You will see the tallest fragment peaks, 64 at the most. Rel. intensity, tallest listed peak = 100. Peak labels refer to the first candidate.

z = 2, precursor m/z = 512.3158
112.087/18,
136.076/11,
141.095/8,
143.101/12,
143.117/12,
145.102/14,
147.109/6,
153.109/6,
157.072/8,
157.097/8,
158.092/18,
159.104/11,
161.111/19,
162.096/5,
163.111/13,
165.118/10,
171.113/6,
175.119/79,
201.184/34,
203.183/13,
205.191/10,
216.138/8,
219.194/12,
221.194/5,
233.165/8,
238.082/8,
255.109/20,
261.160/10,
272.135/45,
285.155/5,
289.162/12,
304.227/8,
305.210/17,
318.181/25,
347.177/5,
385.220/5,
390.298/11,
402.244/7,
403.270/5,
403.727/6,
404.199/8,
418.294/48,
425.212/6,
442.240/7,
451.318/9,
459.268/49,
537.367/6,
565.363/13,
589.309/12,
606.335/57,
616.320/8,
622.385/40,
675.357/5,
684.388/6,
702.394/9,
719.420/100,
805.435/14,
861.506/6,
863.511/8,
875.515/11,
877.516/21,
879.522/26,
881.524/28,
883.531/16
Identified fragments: {"y1": 175.119, "y6": 606.335, "y5": 459.268, "b1": 418.294, "y3-NH3": 272.135, "b3": 622.385, "int. FGL": 318.181, "y1-NH3": 158.092, "R-NH3 immonium": 112.087, "intact tag": 305.210, "b2": 565.363, "y3": 289.162, "y6-NH3": 589.309, "a1": 390.298, "y5-NH3": 442.240, "y4": 402.244, "a2": 537.367, "y4-NH3": 385.220, "int. GLGG": 285.155}
Putative peptide: (itraq8)-LFGLGGR
Probability correct: 45%
Could also be: (itraq8)-LFLGGGR, 30%; other, 25%
Neutral mass: 1022.617 Da

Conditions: The specimen is from Phaeodactylum tricornutum. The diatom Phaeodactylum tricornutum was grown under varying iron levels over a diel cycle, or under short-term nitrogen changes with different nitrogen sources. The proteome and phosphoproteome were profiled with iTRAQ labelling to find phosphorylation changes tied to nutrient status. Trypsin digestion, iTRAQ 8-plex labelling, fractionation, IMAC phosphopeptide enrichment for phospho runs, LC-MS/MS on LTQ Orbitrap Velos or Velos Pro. Conditions of this sample: material: cells. The sample was digested using trypsin. The mass spectrometer was LTQ Orbitrap Velos.